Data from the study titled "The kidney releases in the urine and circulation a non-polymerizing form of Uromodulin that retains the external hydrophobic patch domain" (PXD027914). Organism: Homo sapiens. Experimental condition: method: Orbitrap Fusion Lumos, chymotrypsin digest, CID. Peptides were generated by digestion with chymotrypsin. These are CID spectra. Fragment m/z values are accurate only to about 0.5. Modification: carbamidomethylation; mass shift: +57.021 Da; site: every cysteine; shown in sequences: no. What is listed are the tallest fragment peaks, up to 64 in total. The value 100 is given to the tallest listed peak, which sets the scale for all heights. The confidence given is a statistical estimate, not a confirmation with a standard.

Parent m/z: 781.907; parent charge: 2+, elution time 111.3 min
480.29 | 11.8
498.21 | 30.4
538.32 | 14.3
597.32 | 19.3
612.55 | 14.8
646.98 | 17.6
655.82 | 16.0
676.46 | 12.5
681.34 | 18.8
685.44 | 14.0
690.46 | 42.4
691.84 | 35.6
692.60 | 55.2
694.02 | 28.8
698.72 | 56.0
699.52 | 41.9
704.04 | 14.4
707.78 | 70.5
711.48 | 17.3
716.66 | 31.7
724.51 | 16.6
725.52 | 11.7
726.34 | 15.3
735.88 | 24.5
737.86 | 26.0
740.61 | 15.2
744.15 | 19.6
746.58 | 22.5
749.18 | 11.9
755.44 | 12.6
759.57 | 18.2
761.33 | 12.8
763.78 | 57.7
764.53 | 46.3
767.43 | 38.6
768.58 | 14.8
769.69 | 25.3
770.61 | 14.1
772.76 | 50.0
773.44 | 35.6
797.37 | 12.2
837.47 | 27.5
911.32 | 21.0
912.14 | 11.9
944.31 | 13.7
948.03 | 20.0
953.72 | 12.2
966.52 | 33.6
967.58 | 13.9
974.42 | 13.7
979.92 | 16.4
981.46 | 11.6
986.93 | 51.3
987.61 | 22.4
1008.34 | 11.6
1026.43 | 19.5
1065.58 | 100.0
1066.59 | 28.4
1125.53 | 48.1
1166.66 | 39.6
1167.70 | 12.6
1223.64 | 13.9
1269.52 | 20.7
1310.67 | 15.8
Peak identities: b9 at 1065.58, prec-H2O^2 at 772.76, b10 at 1166.66, b8 at 966.52, y5 at 498.21, b9 isotope at 1066.59, b7 at 837.47, y6 at 597.32, b6 at 724.51, b12 at 1310.67, y7 at 726.34, b8 isotope at 967.58, b11 at 1223.64, b10 isotope at 1167.70, b4 at 480.29
Peptide call: LPRLEDLEVTGSSF
Confidence: 99%
Modifications: none | Molecular formula: C69H111N17O24 | Calculated mass: 1561.7988 Da | Intensity explained: 26% | Protein: Carboxypeptidase N subunit 2 (CPN2, P22792) | Location: 96-109 | Protein's organism: Homo sapiens | Residues whose order the peaks leave open: L1-L4, E5-D6, S13-F14